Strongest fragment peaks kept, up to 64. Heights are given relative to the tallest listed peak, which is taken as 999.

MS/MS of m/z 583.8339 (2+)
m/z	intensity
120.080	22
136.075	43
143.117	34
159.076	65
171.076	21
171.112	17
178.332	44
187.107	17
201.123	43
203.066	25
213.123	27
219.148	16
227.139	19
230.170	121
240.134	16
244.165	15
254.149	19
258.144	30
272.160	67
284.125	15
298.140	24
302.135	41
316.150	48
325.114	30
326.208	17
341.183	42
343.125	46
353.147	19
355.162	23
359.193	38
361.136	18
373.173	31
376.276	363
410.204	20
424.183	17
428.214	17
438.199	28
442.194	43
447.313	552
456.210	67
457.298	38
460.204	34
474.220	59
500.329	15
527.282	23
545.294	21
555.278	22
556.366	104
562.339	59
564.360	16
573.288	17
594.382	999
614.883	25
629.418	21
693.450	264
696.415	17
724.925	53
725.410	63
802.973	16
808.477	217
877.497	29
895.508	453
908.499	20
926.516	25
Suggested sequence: TGISDVFAK(tmt) (99%)
Monoisotopic mass: 1165.6546 Da; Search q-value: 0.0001; From protein: Nucleolin (NCL, P19338); Location: 325-333; Observed mass: 1165.653 Da
Ions assigned: immonium F = 120.080 | int(GI-CO) = 143.117 | b2 = 159.076 | int(GI) = 171.112 | int(IS) = 201.123 | int(SD) = 203.066 | intact tag = 230.170 | int(GIS-H2O) = 240.134 | a3 = 244.165 | b3-H2O = 254.149 | int(GIS) = 258.144 | b3 = 272.160 | int(SDV-H2O) = 284.125 | int(ISD-H2O) = 298.140 | int(SDV) = 302.135 | int(ISD) = 316.150 | b4-H2O = 341.183 | b4 = 359.193 | int(GISD) = 373.173 | y1 = 376.276 | y2 = 447.313 | b5-H2O = 456.210 | b5 = 474.220 | a6 = 545.294 | b6-H2O = 555.278 | b6 = 573.288 | y3 = 594.382 | y4 = 693.450 | y5 = 808.477 | y6-H2O = 877.497 | y6 = 895.508

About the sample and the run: Source species: Homo sapiens. Experimental condition: material: cultured cells. Digestion of the proteins employed trypsin. Instrument used: Orbitrap Fusion Lumos. Fragmentation used: HCD.